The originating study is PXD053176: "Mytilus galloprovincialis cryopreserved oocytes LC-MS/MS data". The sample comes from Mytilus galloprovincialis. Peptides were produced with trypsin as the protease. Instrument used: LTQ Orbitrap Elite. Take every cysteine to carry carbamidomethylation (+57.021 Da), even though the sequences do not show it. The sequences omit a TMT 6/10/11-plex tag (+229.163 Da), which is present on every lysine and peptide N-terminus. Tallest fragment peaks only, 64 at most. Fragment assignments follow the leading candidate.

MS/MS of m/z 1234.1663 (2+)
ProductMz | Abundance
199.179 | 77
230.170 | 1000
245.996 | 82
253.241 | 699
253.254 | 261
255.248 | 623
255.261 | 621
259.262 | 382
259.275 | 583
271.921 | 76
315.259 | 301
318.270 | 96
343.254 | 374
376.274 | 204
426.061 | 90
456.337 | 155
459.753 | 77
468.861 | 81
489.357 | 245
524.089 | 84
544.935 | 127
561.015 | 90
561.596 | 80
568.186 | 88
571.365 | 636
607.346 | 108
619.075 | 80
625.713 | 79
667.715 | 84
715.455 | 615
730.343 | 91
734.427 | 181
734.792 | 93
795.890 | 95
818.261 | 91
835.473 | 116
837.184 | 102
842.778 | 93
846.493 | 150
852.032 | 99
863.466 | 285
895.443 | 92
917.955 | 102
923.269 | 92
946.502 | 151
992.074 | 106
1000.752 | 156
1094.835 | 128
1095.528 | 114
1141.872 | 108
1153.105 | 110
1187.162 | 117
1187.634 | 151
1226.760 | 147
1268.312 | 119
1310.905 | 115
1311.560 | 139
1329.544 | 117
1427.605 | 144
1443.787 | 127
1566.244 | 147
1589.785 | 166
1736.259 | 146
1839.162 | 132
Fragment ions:
| m/z | ion |
|---|---|
| 376.274 | y1 |
| 489.357 | y2 |
| 715.455 | y4 |
| 846.493 | y5 |
| 343.254 | b1 |
| 456.337 | b2 |
| 571.365 | b3 |
| 734.427 | b4 |
| 863.466 | b5 |
| 946.502 | b6-CH4SO |
| 315.259 | a1 |
| 835.473 | a5 |
| 230.170 | tag ion |
Rank 1: LIDYEM[Oxidation]QLLDAAMPELK
Estimated probability: 98%
Molecular formula: C105[13C]8H185N21[15N]2O33S2; Monoisotopic mass: 2466.3156 Da; Precursor error: +1.0 ppm; Cleavages seen: 9 of 16; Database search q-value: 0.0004; Source protein: Malate dehydrogenase (MGAL_10B042068, A0A8B6C2Y2); Species: Mytilus galloprovincialis; Neutral mass: 2466.318 Da; Residues whose order the peaks leave open: M6-A12, P14-E15